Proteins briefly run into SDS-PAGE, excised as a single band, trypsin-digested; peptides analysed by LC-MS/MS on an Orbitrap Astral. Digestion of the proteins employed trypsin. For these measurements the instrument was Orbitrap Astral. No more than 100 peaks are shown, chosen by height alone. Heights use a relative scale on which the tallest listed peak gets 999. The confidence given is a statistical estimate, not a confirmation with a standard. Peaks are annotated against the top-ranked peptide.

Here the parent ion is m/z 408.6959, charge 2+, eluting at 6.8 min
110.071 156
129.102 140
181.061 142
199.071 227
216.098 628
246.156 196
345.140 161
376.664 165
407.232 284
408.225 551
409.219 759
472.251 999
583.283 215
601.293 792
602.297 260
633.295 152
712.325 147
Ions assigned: y2 +AR at 246.156; y4 +PE at 472.251; y5 +E at 601.293; b2 +SQ at 216.098; b3 +E at 345.140; y5-H2O at 583.283; y6-NH3 at 712.325; b2-NH3 at 199.071; y5 isotope at 602.297
Peptide candidates:
- SQEPEAR | 90%
Bond coverage: 3 of 6
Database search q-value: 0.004